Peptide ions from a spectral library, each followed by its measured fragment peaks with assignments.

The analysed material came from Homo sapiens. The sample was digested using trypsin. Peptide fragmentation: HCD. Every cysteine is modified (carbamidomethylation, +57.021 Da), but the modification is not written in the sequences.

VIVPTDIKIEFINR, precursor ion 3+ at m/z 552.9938
120.081 14 F immonium
129.102 17
136.076 4
171.113 4 int. PT-28
175.119 5 y1
185.165 95 a2
197.128 3 int. VP
199.108 8 int. PT
199.181 4
207.024 4
207.113 8
213.159 89 b2
215.139 4
242.185 3 int. IK
273.030 3
289.163 3 y2
296.124 9 int. PTD-18
312.227 7 b3
314.133 31 int. PTD
399.224 14
402.242 3 y3
406.749 3
413.203 3 int. VPTD
427.220 18 int. PTDI
432.928 8
449.254 29 y11^3
454.972 61
460.272 5 y7^2
464.965 4
465.953 8
479.975 17
490.958 13
492.817 11
492.947 8
496.980 3
498.293 3
516.815 9 y8^2
549.313 15 y4
555.313 4 int. PTDIK
574.329 10 y9^2
595.306 3
624.853 20 y10^2
629.843 4
664.373 9 y11-18^2
664.866 14 y11-17^2
666.350 11
668.405 4
673.377 100 y11^2
678.356 27 y5
713.905 3 y12-18^2
714.406 4 y12-17^2
718.376 4
722.909 58 y12^2
723.533 3
779.441 8 y13^2
791.440 43 y6
865.459 3
919.536 31 y7
1032.623 9 y8
1033.613 9
1147.642 9 y9
1248.703 7 y10
1249.689 5
1670.538 3
Assignment confidence: 0.99

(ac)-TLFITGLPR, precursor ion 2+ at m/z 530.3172
120.074 1
120.082 30 F immonium
175.121 4 y1
211.146 1 int. LP
212.142 1
215.140 3 int. IT
233.167 23 int. LF-28
239.141 61 b2-18
255.148 14 y2-17
257.152 32 b2
261.162 11 int. LF
272.174 17 y2
362.209 3 int. FIT
376.226 9 a3
385.258 4 y3
393.240 2 y7-18^2
404.221 35 b3
442.280 44 y4
499.302 4
517.304 6 b4
543.330 100 y5
618.352 2 b5
656.414 75 y6
803.482 35 y7
916.562 3 y8
Assignment confidence: 0.99

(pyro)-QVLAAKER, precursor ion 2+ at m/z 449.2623
110.072 5
129.103 21
130.087 6
136.076 3
145.032 4
147.113 6
149.024 7
149.045 2
151.042 1
157.134 6 int. LA-28
158.093 1 y1-17
159.091 1
167.056 5
169.053 2
173.129 2
175.119 24 y1
183.113 21 a2
185.129 6 int. LA
185.166 1
197.129 2
200.140 3 int. AK
201.123 2
208.064 1
211.108 3 b2
215.139 2
216.632 1
225.062 2
232.062 9
240.135 2 int. KE-18
252.151 7 y4^2
258.146 2 int. KE
272.172 6
287.669 37 y5^2
296.197 7 a3
304.162 19 y2
320.182 2
324.192 53 b3
344.017 3
344.212 48 y6^2
345.012 3
360.030 5
361.028 30
363.025 50
367.234 5 a4
393.746 1 y7^2
395.230 23 b4
415.229 2 y3-17
432.202 2
432.257 38 y3
433.085 6
440.257 5 prec-18^2
466.267 2 b5
486.269 2 y4-17
503.294 91 y4
529.310 6
547.320 2
557.310 5 y5-17
574.332 100 y5
657.368 3
670.388 1 y6-17
686.351 2
687.417 21 y6
723.401 3 b7
782.353 2
Assignment confidence: 0.99